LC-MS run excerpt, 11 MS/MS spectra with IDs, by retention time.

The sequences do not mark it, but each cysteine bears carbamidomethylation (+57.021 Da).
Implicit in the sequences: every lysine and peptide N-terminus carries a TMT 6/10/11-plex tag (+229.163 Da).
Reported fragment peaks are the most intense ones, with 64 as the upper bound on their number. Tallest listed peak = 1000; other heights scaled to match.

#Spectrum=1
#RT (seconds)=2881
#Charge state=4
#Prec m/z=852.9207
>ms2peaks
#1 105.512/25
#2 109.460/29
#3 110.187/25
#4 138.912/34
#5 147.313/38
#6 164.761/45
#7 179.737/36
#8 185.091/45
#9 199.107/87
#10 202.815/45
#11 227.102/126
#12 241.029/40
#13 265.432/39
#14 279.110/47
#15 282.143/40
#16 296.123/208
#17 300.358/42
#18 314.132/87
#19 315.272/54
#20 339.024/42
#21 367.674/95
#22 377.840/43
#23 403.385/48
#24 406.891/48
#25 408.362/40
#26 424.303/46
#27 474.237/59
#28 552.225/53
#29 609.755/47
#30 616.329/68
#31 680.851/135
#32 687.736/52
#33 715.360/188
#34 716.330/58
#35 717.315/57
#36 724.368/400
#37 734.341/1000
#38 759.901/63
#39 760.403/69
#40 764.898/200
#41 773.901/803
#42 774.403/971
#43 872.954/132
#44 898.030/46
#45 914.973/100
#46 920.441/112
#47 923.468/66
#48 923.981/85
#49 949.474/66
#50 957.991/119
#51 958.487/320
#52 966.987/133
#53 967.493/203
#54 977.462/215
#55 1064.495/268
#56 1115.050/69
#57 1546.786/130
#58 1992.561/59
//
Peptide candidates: {"EDKSPSEESVPTTSPESVSGSVPSSGSSGR": 0.90}
Fragment ions: y8 (734.341), y8++ (367.674), y10 +SV (920.441), y11 +G (977.462), y12 +S (1064.495), b2 +ED (474.237), b7++ (616.329), b8++ +E (680.851), b9++ +S (724.368), b10 +V (1546.786), b10++ (773.901), b12++ +PT (872.954), b13++ +T (923.468), b14++ +S (966.987), y8-H2O (716.330), y8-NH3 (717.315), b9-H2O++ (715.360), b10-H2O++ (764.898), b14-H2O++ (957.991), b17-NH3++ (1115.050), int. SP (185.091), int. PT (199.107), int. PE (227.102), int. PSE-H2O (296.123), int. PSE (314.132), b10++ isotope (774.403), b14++ isotope (967.493)

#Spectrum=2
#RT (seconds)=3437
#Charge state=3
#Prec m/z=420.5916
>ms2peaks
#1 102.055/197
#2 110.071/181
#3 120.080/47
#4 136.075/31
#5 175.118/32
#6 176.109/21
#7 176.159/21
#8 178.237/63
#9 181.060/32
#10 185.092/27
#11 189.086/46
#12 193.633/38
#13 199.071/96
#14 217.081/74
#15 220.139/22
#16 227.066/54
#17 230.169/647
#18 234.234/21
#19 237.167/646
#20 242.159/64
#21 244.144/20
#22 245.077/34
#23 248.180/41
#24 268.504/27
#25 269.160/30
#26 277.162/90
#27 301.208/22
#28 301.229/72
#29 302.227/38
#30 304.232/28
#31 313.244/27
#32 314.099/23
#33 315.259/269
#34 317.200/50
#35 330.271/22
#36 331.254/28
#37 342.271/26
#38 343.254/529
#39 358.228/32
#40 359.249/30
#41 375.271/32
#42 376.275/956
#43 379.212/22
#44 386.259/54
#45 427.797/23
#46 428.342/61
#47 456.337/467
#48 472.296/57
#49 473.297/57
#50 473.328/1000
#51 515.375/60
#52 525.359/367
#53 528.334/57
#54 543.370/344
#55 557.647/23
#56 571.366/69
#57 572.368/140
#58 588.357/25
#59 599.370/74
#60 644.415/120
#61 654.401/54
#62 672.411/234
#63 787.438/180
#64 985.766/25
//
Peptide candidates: {"ILSEDPK": 0.95}
Fragment ions: y1 +K (376.275), y2 +P (473.328), y2++ (237.167), y3 +D (588.357), b1 +I (343.254), b2 +L (456.337), b3 +S (543.370), b4 +E (672.411), b5 +D (787.438), y1-NH3 (359.249), b3-H2O (525.359), b4-H2O (654.401), a1 (315.259), a2 (428.342), a3 (515.375), a4 (644.415), int. SE-CO (189.086), int. SE-H2O (199.071), int. SE (217.081), int. ED-H2O (227.066), int. ED (245.077), Imm-E (102.055), cleaved tag (230.169)

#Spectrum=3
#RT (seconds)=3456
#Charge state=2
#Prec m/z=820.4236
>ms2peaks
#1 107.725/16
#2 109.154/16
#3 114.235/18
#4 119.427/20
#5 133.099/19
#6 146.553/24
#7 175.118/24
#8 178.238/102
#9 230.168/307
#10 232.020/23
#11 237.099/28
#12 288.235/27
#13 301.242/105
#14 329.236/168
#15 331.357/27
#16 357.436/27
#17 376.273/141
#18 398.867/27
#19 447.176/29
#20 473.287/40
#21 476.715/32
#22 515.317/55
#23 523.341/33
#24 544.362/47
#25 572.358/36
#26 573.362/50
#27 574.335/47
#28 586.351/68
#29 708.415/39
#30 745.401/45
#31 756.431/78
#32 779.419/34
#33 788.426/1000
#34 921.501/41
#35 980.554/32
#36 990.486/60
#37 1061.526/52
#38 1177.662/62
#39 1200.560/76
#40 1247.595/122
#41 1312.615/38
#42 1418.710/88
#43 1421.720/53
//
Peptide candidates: {"VWAGTEEM[+15.9949]DK": 0.90}
Fragment ions: y1 +K (376.273), b1 +V (329.236), b2 +W (515.317), b3 +A (586.351), y2-H2O (473.287), y8-CH4SO (1061.526), a1 (301.242), precursor-CH4SO++ (788.426), cleaved tag (230.168)

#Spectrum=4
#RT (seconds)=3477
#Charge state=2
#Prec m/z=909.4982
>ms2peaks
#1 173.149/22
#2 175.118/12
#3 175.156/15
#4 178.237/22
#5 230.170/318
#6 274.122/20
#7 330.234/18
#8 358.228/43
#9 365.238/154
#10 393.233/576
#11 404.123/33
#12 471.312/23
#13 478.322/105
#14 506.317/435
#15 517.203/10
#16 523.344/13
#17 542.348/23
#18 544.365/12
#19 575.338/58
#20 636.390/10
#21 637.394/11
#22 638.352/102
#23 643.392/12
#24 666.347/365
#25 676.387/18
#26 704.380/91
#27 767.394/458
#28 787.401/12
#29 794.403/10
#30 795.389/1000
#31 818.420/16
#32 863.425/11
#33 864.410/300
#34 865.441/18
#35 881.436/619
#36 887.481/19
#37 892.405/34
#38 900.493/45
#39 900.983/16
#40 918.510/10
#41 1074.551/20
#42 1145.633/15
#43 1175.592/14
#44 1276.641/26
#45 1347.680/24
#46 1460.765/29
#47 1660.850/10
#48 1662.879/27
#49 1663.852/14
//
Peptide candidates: {"QLATTSSLGGPGSGSLR": 0.90}
Fragment ions: y1 +R (175.118), y9 (787.401), y10 +L (900.493), y12 +SS (1074.551), y13 +T (1175.592), y14 +T (1276.641), y15 +A (1347.680), y16 +L (1460.765), b1 +Q (358.228), b2 +L (471.312), b3 +A (542.348), b4 +T (643.392), b7 +TSS (918.510), b10 +LGG (1145.633), a1 (330.234), precursor-NH3++ (900.983), cleaved tag (230.170)

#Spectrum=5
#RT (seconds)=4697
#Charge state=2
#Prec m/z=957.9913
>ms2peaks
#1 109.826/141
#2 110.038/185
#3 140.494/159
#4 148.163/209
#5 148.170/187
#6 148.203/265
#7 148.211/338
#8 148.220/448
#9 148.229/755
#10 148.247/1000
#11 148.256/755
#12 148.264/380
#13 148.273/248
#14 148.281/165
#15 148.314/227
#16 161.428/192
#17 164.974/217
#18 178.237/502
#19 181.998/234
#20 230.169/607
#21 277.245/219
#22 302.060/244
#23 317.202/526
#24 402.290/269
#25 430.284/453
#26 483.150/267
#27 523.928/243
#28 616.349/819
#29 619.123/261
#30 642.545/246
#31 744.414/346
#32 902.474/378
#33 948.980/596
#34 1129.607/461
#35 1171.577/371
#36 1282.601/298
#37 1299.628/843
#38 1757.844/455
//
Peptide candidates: {"SLADQGTINYPYSTR": 0.90}
Fragment ions: y10 (1171.577), y11 +Q (1299.628), b1 +S (317.202), b2 +L (430.284), b4 +AD (616.349), b5 +Q (744.414), b7 +GT (902.474), b9 +IN (1129.607), y11-NH3 (1282.601), a2 (402.290), precursor-H2O++ (948.980), cleaved tag (230.169)

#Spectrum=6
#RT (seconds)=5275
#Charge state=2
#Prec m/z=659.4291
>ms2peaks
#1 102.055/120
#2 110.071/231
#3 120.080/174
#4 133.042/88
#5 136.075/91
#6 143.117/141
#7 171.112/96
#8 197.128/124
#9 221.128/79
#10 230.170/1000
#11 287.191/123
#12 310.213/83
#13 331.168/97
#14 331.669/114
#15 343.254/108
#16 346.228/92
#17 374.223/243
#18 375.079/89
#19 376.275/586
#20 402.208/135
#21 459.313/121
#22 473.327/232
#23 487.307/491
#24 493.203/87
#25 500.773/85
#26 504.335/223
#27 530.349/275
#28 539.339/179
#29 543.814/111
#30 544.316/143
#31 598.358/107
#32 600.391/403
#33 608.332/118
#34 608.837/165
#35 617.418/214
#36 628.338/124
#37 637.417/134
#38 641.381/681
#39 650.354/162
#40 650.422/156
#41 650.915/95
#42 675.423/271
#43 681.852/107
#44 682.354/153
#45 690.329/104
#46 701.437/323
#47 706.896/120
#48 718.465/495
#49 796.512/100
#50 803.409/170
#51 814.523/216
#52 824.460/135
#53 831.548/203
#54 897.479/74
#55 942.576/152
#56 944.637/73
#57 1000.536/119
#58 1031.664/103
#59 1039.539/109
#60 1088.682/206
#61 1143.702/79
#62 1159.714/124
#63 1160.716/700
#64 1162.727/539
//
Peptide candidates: {"GSLITLQK": 0.99}
Fragment ions: y1 +K (376.275), y2 +Q (504.335), y3 +L (617.418), y4 +T (718.465), y5 +I (831.548), y6 +L (944.637), y7 +S (1031.664), b1 +G (287.191), b2 +S (374.223), b3 +L (487.307), b4 +I (600.391), b5 +T (701.437), b6 +L (814.523), b7 +Q (942.576), b6-H2O (796.512), a2 (346.228), a3 (459.313), precursor-H2O++ (650.422), precursor-NH3++ (650.915), cleaved tag (230.170)

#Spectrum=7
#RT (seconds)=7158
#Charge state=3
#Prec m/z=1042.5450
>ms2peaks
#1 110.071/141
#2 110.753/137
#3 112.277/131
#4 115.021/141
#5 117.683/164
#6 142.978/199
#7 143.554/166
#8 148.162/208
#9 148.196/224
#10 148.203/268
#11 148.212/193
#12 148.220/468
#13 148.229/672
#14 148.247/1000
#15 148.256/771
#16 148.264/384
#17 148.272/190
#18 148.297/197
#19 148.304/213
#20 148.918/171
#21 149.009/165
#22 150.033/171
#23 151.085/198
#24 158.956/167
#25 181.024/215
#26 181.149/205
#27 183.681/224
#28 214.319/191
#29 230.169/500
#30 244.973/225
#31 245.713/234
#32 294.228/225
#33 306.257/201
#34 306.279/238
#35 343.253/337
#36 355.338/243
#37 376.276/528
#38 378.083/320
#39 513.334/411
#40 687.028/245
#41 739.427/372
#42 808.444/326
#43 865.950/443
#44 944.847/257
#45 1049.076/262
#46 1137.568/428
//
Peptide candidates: {"LLEQWEKDDDIEEGDLPEHK": 0.90}
Fragment ions: y1 +K (376.276), y2 +H (513.334), y4 +PE (739.427), b1 +L (343.253), b9++ (808.444), b10++ +D (865.950), b15++ (1137.568), Imm-H (110.071), cleaved tag (230.169)

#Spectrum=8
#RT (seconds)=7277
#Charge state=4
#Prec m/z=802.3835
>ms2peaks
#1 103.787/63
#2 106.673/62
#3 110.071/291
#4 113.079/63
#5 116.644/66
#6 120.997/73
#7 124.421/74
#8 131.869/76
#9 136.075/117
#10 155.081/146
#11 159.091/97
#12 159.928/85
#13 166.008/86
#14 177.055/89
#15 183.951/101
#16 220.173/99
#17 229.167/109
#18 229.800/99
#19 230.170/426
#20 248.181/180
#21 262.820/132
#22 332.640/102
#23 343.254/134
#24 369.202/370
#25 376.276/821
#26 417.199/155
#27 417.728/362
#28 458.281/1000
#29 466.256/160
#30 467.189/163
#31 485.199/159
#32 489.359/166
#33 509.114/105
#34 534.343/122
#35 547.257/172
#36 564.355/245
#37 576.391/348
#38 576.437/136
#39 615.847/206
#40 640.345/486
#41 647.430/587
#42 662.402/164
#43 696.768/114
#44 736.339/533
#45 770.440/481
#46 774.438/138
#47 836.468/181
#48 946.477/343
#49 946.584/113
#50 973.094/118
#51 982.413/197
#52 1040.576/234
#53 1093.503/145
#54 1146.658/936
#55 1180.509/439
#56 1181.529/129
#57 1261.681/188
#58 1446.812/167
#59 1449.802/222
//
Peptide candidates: {"M[+15.9949]TEEPLM[+15.9949]CAYCVTEPGAGSDVASIK": 0.90}
Fragment ions: y1 +K (376.276), y2 +I (489.359), y3 +S (576.391), y4 +A (647.430), y11++ (615.847), b4 (736.339), b6 +PL (946.477), b7 +M[+15.9949] (1093.503), int. PGAGSD (485.199), Imm-Y (136.075), cleaved tag (230.170)

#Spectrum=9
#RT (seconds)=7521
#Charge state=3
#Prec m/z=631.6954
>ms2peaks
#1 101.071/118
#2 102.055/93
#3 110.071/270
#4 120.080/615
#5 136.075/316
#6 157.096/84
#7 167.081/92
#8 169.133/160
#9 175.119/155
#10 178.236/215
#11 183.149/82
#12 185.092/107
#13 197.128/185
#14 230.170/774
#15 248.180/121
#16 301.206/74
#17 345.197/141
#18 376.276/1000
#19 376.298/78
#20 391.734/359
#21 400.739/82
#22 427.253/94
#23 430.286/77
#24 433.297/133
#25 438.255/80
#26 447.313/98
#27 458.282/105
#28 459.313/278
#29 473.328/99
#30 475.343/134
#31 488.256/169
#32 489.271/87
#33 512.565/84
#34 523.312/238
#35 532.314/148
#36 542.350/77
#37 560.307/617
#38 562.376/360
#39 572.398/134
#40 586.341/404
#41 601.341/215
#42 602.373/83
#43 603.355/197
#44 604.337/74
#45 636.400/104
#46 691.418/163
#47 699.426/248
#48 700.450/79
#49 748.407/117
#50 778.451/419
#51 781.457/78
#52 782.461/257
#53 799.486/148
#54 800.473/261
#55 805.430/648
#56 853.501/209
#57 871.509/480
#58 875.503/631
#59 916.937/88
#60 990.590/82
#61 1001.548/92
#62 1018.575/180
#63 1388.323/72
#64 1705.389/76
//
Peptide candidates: {"DIQLTAFPSESVK": 0.99}
Fragment ions: y1 +K (376.276), y2 +V (475.343), y3 +S (562.376), y4 +E (691.418), y5 +S (778.451), y6 +P (875.503), y6++ (438.255), b1 +D (345.197), b2 +I (458.282), b3 +Q (586.341), b4 +L (699.426), b5 +T (800.473), b6 +A (871.509), b7 +F (1018.575), b5-H2O (782.461), b6-H2O (853.501), b7-NH3 (1001.548), a2 (430.286), int. PS-CO (157.096), int. PS-H2O (167.081), int. PS (185.092), Imm-Q (101.071), Imm-E (102.055), Imm-F (120.080), cleaved tag (230.170)

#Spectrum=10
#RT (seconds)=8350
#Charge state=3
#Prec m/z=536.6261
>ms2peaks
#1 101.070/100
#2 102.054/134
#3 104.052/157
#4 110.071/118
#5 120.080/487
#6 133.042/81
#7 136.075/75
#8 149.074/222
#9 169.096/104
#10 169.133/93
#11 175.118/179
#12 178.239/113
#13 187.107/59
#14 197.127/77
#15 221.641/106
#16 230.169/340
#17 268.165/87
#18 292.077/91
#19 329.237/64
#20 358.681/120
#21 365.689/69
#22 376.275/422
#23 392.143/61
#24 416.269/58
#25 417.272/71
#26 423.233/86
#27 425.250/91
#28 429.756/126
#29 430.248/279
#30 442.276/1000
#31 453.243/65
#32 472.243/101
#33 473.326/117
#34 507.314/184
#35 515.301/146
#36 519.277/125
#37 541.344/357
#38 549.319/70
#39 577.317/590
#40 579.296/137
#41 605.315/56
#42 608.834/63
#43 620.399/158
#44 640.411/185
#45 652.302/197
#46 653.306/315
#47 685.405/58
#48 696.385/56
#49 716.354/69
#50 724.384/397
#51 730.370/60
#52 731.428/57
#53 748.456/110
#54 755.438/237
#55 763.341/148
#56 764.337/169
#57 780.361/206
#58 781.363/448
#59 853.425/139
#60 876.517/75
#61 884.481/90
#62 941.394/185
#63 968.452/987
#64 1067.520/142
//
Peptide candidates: {"AEFFEDVVPAVR": 0.99}
Fragment ions: y1 +R (175.118), y4 +PAV (442.276), y4++ (221.641), y5 +V (541.344), y6 +V (640.411), y7 +D (755.438), y8 +E (884.481), b2 +AE (430.248), b3 +F (577.317), b4 +F (724.384), b5 +E (853.425), b6 +D (968.452), b7 +V (1067.520), y4-NH3 (425.250), a3 (549.319), a4 (696.385), int. PA (169.096), int. VP-CO (169.133), int. VP (197.127), int. VPA (268.165), int. FED (392.143), Imm-E (102.054), Imm-F (120.080), cleaved tag (230.169)

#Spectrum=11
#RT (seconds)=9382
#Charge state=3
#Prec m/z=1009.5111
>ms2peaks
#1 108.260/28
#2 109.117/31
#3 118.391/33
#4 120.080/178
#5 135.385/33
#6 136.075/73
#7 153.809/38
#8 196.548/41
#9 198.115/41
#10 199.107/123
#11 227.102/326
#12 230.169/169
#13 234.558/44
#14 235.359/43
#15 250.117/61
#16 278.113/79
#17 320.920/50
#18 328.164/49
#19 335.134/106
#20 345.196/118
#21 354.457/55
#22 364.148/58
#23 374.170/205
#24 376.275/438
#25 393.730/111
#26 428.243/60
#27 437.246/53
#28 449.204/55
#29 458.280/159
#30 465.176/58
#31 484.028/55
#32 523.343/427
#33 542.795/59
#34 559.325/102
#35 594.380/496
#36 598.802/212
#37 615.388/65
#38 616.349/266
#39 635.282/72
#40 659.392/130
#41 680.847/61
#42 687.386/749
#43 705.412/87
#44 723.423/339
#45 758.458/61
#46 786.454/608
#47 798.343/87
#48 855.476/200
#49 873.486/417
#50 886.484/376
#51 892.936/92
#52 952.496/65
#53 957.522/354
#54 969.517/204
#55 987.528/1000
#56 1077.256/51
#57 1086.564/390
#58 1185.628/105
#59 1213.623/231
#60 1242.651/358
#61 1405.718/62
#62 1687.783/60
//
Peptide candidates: {"DITGAVSNPEFFNYGVEAYEAFK": 0.99}
Fragment ions: y1 +K (376.275), y2 +F (523.343), y3 +A (594.380), y4 +E (723.423), y5 +Y (886.484), y6 +A (957.522), y7 +E (1086.564), y8 +V (1185.628), y9 +G (1242.651), y10 +Y (1405.718), b1 +D (345.196), b2 +I (458.280), b3 +T (559.325), b4 +G (616.349), b5 +A (687.386), b6 +V (786.454), b7 +S (873.486), b8 +N (987.528), b10 +PE (1213.623), y4-H2O (705.412), b7-H2O (855.476), b8-H2O (969.517), a5 (659.392), a6 (758.458), int. PE-CO (199.107), int. PE (227.102), int. NY-CO (250.117), int. NY (278.113), int. NYG (335.134), int. EAY (364.148), int. PEF (374.170), int. YGVE (449.204), int. PEFFN (635.282), int. PEFFNY (798.343), Imm-F (120.080), Imm-Y (136.075), cleaved tag (230.169)

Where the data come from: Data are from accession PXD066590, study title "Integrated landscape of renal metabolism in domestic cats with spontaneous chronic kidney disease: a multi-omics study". The sample is from Felis catus. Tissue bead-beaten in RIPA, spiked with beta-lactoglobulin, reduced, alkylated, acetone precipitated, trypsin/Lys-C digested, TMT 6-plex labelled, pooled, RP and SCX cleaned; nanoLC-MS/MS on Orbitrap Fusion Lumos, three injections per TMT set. Experimental condition: material: kidney cortex. The proteins underwent trypsin digestion. The data come from Orbitrap Fusion Lumos.